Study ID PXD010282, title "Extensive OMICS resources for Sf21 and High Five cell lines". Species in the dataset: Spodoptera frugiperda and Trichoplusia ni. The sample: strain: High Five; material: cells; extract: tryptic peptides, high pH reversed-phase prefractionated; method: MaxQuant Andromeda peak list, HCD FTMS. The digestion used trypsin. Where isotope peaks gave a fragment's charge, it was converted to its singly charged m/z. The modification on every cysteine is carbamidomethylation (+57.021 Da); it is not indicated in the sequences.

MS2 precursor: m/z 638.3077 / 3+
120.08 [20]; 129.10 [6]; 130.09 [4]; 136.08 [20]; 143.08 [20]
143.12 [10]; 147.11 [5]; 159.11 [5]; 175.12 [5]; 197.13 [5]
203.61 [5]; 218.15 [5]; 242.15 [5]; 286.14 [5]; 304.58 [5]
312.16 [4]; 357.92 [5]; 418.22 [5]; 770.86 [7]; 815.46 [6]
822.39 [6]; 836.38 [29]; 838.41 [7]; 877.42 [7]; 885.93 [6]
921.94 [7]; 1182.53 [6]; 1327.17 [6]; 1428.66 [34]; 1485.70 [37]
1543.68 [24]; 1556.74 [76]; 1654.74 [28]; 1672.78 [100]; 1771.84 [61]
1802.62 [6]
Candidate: AAVDAGFVANDLQIGQTGK with a calcium ion in place of two protons (+37.947 Da) (unlocalised)
Match confidence: low
Interpreted peaks: 120.08: Imm-F | 129.10: y(1)-H2O | 130.09: y(1)-NH3 | 143.08: b(2) | 147.11: y(1) | 242.15: b(3) | 286.14: AVD internal | 836.38: y(16)^2 | 885.93: y(17)^2 | 1485.70: y(14) | 1556.74: y(15) | 1654.74: y(16)-NH3